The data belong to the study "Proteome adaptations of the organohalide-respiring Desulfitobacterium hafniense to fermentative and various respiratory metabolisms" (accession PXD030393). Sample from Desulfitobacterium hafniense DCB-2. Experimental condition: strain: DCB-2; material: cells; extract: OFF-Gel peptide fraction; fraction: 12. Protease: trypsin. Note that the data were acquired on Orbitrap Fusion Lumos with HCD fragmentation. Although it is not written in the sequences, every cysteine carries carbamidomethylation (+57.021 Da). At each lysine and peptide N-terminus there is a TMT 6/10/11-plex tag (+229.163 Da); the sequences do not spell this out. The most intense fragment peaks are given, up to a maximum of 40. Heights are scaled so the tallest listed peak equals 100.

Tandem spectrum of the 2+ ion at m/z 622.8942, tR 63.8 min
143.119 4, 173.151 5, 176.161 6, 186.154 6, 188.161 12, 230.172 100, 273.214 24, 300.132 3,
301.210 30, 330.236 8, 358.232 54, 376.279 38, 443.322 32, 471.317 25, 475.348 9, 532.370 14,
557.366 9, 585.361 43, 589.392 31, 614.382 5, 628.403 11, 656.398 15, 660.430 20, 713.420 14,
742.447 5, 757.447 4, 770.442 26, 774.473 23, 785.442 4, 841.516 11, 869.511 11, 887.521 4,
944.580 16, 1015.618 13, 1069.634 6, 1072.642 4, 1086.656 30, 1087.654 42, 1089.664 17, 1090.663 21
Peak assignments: 230.172 [cleaved tag] | 273.214 [a1] | 300.132 [int NAGG] | 301.210 [b1] | 330.236 [a2] | 358.232 [b2] | 376.279 [y1] | 443.322 [a3] | 471.317 [b3] | 475.348 [y2] | 532.370 [y3] | 557.366 [a4] | 585.361 [b4] | 589.392 [y4] | 614.382 [p-NH3 2+] | 628.403 [a5] | 656.398 [b5] | 660.430 [y5] | 713.420 [b6] | 742.447 [a7] | 757.447 [y6-NH3] | 770.442 [b7] | 774.473 [y6] | 841.516 [a8] | 869.511 [b8] | 944.580 [y8]
Match: AGINAGGVK, probability 0.99
Mods: only the fixed ones | Precursor mass error: +6.8 ppm | Explained intensity: 77% | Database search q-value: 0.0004 | Protein match: 4-hydroxy-tetrahydrodipicolinate synthase (dapA, B8FQY8) | Position in protein: 260-268 | Precursor neutral mass: 1243.774 Da | Residues whose order the peaks leave open: none